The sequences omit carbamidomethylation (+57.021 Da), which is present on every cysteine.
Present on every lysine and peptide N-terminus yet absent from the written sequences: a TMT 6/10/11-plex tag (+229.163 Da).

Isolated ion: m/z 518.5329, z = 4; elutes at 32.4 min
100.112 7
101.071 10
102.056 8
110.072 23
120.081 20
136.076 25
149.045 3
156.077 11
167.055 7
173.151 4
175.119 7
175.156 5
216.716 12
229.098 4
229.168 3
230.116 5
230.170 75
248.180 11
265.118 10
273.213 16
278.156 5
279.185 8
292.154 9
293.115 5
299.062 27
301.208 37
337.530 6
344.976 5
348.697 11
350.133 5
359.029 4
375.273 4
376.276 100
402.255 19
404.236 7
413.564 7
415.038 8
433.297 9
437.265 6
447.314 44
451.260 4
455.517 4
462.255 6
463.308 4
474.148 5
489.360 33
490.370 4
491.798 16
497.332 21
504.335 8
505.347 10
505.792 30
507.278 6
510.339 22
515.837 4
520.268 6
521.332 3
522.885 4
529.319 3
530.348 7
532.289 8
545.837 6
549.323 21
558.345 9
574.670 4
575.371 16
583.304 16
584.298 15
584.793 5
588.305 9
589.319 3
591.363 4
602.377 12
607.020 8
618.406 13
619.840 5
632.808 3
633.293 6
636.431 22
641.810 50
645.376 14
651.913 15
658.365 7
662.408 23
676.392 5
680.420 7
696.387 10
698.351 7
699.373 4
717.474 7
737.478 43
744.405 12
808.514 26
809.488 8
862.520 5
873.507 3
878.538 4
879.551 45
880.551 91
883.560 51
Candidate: ESHLLNDEDLTQAK (0.99)
Calculated mass: 2070.0999 Da
Mass error: +1.3 ppm
Share of listed intensity explained: 29%
Cleavages seen: 8 of 13
From protein: Myosin phosphatase Rho-interacting protein (Mprip, Q9ERE6)
Protein's organism: Rattus norvegicus
Peak identities:
m/z 101.071: Q immonium
m/z 102.056: E immonium
m/z 110.072: H immonium
m/z 230.170: intact tag
m/z 292.154: b3^2
m/z 348.697: b4^2
m/z 376.276: y1
m/z 447.314: y2
m/z 474.148: int(NDED)
m/z 558.345: y3-NH3
m/z 575.371: y3
m/z 583.304: b3
m/z 584.298: b8^2
m/z 632.808: b9-H2O^2
m/z 633.293: b9-NH3^2
m/z 641.810: b9^2
m/z 696.387: b4
m/z 698.351: b10^2

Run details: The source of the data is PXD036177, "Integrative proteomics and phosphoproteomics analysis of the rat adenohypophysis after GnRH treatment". The biological material was derived from Rattus norvegicus. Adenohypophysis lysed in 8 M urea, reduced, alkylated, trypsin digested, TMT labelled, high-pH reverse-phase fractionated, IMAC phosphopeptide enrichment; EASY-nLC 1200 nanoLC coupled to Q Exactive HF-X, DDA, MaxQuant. Digestion enzyme: trypsin. MS2 fragmentation method: HCD.